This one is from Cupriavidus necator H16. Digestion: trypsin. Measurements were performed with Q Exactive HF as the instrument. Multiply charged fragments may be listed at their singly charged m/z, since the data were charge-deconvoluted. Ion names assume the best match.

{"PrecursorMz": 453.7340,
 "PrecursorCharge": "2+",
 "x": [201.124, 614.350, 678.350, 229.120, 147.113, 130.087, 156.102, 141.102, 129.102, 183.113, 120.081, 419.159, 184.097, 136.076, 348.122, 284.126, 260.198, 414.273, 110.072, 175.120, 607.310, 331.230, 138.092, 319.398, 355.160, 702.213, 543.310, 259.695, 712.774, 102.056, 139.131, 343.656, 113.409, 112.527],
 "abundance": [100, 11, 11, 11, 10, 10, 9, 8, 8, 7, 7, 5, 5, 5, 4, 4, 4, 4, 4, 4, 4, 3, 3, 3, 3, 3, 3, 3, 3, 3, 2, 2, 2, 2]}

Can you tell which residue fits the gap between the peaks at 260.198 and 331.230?
The step is 71.032; alanine (A) has residue mass 71.037 and matches it.

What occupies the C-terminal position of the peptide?
Lysine (K).

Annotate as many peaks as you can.
a2	201.124
y6-CH4SO	614.350
y6	678.350
b2	229.120
y1	147.113
y1-NH3	130.087
y1-H2O	129.102
int AEM[Oxidation]A	419.159
int AEM[Oxidation]	348.122
y2	260.198
y4-CH4SO	414.273
y5	607.310
y3	331.230
imm. E	102.056

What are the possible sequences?
DLAEM[Oxidation]AIK
Probability: 99%
Lower-ranked matches: none

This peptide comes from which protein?
ATP-dependent protease ATPase subunit HslU (hslU, Q0KF69), residues 103 to 110.